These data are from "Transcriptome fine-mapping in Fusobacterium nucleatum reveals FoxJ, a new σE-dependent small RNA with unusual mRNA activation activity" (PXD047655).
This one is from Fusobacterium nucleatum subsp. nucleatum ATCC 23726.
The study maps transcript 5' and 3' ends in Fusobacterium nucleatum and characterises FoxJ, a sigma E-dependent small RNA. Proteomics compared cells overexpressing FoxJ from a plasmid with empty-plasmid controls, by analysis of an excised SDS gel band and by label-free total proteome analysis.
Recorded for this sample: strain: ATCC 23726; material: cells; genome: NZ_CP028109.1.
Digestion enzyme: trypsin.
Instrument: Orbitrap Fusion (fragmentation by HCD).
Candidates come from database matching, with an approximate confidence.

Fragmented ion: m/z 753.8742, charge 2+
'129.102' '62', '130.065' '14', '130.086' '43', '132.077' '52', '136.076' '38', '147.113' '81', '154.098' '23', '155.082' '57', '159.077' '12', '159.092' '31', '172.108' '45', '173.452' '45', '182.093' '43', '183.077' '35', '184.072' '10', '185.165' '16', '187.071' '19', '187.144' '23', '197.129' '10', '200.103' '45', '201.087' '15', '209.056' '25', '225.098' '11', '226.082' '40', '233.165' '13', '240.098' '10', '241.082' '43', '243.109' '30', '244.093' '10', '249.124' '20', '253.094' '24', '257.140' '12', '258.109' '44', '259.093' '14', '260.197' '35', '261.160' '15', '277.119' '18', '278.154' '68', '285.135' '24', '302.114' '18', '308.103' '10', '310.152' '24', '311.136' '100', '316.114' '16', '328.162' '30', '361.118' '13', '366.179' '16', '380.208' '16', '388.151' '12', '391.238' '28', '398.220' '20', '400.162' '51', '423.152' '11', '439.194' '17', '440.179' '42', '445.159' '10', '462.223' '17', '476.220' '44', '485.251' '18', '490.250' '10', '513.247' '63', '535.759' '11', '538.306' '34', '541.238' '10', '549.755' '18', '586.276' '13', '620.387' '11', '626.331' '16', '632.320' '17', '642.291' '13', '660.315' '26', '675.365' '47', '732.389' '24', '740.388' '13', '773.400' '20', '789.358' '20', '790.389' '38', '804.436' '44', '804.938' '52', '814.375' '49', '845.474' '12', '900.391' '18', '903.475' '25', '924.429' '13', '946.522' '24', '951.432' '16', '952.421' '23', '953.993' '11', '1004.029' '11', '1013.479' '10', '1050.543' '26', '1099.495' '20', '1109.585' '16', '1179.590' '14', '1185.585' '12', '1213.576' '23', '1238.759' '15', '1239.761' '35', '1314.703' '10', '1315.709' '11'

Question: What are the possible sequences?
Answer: QAQEFIDHFIMK (firm, 99%)

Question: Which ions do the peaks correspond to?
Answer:
ion	m/z
y_1	147.113
y_2	278.154
y_3	391.238
y_4	538.306
y_5	675.365
y_6	790.389
y_7	903.475
y_8	1050.543
y_9	1179.590
b_2	200.103
b_3	328.162
y_1-H2O	129.102
y_1-NH3	130.086
b_2-H2O	182.093
b_2-NH3	183.077
b_3-H2O	310.152
b_3-NH3	311.136
b_4-H2O	439.194
b_4-NH3	440.179
b_7-H2O	814.375
b_8-H2O	951.432
b_8-NH3	952.421
b_8-H2O++	476.220
b_9-NH3	1099.495
b_9-H2O++	549.755
a_2	172.108
internal-IDH	366.179
internal-HFI	398.220
internal-DHF	400.162
internal-FIDH	513.247

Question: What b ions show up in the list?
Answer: b2 and b3.